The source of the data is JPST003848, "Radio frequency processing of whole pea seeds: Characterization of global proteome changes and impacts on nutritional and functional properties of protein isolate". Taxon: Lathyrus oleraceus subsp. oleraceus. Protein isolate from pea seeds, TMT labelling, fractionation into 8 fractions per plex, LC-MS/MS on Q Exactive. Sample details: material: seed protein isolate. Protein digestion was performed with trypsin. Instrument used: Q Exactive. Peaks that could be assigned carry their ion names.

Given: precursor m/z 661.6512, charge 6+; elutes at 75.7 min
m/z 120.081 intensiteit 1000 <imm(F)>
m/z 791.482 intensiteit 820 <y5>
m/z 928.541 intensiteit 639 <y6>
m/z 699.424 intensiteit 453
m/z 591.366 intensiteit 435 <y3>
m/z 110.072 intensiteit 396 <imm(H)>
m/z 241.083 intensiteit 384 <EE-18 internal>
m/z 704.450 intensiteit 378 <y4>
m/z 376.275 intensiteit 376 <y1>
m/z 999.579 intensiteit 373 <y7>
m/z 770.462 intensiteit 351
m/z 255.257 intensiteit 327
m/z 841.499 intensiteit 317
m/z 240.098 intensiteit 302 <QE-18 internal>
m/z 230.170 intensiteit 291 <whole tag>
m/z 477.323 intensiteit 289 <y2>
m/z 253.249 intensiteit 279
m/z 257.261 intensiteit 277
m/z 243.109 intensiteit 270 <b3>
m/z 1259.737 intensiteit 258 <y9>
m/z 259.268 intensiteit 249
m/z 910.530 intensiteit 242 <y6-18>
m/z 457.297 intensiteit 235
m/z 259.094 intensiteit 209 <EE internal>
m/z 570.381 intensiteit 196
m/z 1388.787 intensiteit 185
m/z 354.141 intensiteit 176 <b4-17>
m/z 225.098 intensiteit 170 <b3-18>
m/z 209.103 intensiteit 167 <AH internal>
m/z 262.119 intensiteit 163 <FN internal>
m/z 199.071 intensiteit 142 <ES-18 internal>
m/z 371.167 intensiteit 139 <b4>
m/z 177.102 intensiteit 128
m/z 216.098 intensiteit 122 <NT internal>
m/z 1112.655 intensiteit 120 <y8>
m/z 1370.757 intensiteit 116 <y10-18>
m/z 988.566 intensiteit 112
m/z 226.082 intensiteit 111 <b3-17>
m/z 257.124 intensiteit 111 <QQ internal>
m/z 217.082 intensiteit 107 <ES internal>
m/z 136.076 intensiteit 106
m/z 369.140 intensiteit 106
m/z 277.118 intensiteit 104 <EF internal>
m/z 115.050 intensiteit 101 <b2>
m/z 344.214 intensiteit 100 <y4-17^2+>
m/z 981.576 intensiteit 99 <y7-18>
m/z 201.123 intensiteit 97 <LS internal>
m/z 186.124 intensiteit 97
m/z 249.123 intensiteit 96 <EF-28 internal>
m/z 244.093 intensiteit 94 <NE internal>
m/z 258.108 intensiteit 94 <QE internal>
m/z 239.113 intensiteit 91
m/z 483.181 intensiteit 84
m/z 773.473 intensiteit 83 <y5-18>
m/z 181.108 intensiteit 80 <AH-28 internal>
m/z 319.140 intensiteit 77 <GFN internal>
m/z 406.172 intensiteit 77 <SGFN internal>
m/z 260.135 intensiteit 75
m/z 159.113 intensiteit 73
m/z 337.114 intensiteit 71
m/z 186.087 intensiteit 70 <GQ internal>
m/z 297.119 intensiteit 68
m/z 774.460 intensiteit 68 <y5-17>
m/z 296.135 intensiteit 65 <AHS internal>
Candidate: GGQQQEEESEEQNEGNSVLSGFNVEFLAHSLNTK(tmt) [strong]
Mods: a TMT 6/10/11-plex tag on K34; Formula: C164[13C]4H259N46[15N]O64; Calculated monoisotopic mass: 3963.8562 Da; Cleavages seen: 12 of 33